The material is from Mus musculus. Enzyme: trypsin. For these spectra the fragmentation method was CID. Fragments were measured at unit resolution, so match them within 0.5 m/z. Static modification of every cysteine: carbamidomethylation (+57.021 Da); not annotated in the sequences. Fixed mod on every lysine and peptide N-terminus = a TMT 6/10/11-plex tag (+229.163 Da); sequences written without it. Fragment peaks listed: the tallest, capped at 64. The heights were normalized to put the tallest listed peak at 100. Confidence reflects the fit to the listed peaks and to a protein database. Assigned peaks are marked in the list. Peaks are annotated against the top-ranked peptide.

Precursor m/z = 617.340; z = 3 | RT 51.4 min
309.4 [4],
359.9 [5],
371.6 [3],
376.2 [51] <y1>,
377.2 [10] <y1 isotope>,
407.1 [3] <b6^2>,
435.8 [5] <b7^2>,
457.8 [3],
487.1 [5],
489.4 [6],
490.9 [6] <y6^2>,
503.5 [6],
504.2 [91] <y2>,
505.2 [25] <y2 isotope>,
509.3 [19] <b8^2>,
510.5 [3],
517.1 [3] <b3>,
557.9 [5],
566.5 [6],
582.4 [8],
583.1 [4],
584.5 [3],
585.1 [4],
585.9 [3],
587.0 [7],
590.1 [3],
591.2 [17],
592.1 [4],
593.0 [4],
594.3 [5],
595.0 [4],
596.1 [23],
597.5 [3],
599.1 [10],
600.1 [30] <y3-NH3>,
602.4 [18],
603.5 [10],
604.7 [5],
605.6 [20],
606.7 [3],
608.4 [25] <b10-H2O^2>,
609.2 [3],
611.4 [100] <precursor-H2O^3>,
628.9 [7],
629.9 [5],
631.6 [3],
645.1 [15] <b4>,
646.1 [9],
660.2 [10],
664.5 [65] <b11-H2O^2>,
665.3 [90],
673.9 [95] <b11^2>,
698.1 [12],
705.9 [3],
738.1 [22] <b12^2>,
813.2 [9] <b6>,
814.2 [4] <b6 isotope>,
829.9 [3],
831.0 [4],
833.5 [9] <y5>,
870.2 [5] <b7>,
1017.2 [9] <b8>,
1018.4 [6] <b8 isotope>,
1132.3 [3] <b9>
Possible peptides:
  ASEQPAGFDTLQK (prob. 0.99)
PTMs: only the fixed ones | Chemical formula: C76[13C]8H134N18[15N]2O26 | Calculated monoisotopic mass: 1848.9987 Da | Explained intensity: 63% | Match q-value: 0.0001 | Protein match: Phosphatidylinositol-3,5-bisphosphate 3-phosphatase MTMR3 (Mtmr3, Q8K296) | Protein positions: 936-948 | Organism: Mus musculus | Precursor neutral mass: 1848.998 Da